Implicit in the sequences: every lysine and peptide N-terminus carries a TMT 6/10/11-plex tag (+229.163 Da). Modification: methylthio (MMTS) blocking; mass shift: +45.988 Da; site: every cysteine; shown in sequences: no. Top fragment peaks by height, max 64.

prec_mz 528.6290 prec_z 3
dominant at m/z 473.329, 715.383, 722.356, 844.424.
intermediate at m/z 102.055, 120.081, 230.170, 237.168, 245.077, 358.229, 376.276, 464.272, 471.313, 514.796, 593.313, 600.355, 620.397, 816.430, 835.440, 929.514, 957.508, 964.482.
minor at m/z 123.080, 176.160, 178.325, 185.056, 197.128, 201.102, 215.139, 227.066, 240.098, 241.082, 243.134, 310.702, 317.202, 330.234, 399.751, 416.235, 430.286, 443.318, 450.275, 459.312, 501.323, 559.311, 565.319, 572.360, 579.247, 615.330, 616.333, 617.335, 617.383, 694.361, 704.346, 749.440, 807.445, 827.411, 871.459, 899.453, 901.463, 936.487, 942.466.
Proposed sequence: SFEELEFPK
Confidence: near certain
Lower-ranked matches: n/a
Molecular formula: C69[13C]8H116N12[15N]2O21 | Calculated mass: 1582.8649 Da | Precursor error: +0.2 ppm | Explained intensity: 49% | Taxon: Mus musculus | Residues whose order the peaks leave open: none
Ions assigned: {"102.06": "imm E", "120.08": "imm F", "215.14": "internal-EL-CO", "230.17": "whole tag", "237.17": "y2^2", "243.13": "internal-EL", "310.70": "y3^2", "317.20": "b1", "376.28": "y1", "464.27": "b2", "473.33": "y2", "565.32": "a3", "593.31": "b3", "620.40": "y3", "694.36": "a4", "704.35": "b4-H2O", "722.36": "b4", "749.44": "y4", "807.45": "a5", "835.44": "b5", "936.49": "a6", "964.48": "b6"}

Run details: The sample was taken from Mus musculus. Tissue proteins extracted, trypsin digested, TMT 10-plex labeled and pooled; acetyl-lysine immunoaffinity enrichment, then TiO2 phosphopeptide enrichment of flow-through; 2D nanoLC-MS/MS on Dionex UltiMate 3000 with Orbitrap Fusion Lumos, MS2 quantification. Sample conditions: strain: C57BL/6J; material: quadriceps muscle; extract: TiO2 phosphopeptide enrichment (acetyl-lysine flow-through); sex: male; mixed groups: young, aged, aged + Corylin, pooled reference. Cleaved with trypsin. Instrument for these spectra: Orbitrap Fusion Lumos.